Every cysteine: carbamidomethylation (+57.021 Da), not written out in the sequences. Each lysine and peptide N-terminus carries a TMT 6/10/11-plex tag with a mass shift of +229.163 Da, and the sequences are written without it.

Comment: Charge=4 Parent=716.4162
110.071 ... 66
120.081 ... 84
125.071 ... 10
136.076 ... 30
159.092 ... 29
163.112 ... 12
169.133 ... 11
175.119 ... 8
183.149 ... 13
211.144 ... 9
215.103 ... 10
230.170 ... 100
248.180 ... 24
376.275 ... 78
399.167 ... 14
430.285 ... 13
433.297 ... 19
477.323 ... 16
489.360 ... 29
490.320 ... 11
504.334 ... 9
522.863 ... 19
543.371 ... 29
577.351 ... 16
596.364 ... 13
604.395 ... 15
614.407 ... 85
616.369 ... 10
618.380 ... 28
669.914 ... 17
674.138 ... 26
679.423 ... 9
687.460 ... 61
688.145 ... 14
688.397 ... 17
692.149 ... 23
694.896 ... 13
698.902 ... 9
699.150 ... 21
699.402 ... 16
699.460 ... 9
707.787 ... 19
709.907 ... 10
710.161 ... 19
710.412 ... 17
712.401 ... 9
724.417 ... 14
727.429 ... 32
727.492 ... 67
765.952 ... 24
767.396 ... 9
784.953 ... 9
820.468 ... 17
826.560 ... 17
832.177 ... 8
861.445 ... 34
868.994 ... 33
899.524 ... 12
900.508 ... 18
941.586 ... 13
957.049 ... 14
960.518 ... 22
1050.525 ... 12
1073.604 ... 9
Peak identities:
376.28	y1
477.32	y2
687.46	y4
522.86	y5^2
604.40	y6^2
669.91	y7^2
727.43	y8^2
820.47	y9^2
868.99	y10^2
430.29	b2
543.37	b3
614.41	b4
727.49	b5
826.56	b6
941.59	b7
399.17	internal PWD
618.38	internal YKP
767.40	internal DMYK
1050.53	internal PWDMYK
136.08	imm. Y
159.09	imm. W
230.17	intact tag
Ranked matches:
1. SILALVDGQPWDMYKPLTK, probability 0.99
Modified residues: only the fixed ones
Molecular formula: C125[13C]12H219N26[15N]3O34S
Error: +0.8 ppm
Matched intensity: 49%
Bonds covered: 15 of 18
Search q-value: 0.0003
Protein match: Large ribosomal subunit protein mL39 (Mrpl39, Q9JKF7)
Protein's organism: Mus musculus
Order taken from the database: S1-I2, G8-Q9, P16-L17

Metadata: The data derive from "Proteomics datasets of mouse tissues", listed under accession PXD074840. The sample material stems from Mus musculus. Recorded for this sample: strain: C57BL/6N; sex: male and female mixed in TMT set. Enzyme: trypsin. Tandem mass spectra were obtained on Orbitrap Exploris 240 by means of HCD fragmentation.